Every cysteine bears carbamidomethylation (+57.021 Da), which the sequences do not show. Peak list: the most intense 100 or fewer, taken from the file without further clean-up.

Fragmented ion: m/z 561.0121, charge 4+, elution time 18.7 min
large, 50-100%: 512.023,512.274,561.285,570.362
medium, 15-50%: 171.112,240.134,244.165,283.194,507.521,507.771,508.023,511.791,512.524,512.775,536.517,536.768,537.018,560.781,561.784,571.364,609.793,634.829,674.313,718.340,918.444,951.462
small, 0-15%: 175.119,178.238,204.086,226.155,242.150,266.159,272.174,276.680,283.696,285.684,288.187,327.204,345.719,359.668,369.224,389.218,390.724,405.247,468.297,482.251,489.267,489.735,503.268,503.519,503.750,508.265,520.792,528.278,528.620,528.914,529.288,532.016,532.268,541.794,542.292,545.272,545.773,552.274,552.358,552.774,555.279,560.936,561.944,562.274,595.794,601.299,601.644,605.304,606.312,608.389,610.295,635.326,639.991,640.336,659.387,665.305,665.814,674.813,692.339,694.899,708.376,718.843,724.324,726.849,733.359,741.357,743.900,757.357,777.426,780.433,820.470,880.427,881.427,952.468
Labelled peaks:
y2: 244.165
y5: 570.362
y5 2+: 285.684
b2: 266.159
y2-H2O: 226.155
y5-H2O: 552.358
y5-H2O 2+: 276.680
y7-H2O 2+: 405.247
y10-H3PO4 2+: 541.794
y12-H3PO4 2+: 634.829
y13-H3PO4 2+: 692.339
b5-H2O 2+: 288.187
b7-H3PO4: 777.426
b7-H3PO4 2+: 389.218
b9-H3PO4 2+: 482.251
precursor-H3PO4 4+: 536.517
int(KPT): 327.204
precursor-H3PO4 4+ iso1: 536.768
precursor-H3PO4 4+ iso2: 537.018
y10-H3PO4 2+ iso1: 542.292
y5 iso1: 571.364
y12-H3PO4 2+ iso1: 635.326
Match: HKLTLS[Phospho]DGES[Phospho]GEEKPTKPK - moderate or HKLT[Phospho]LSDGES[Phospho]GEEKPTKPK - very weak
Same sequence; the site is what is uncertain.
Protein match: Transcriptional regulator ATRX (Atrx, Q61687); Species: Mus musculus

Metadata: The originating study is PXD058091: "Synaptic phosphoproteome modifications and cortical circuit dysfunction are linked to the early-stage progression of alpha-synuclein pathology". The specimen is from Mus musculus. Sample conditions: strain: C57; material: sensorimotor cortex homogenate; treatment: monomeric alpha-synuclein (control); time: 3 months post-injection; extract: phosphopeptide enrichment (PolyMAC). Peptides were produced with trypsin as the protease. MS2 spectra: HCD, acquired on Orbitrap Fusion Lumos.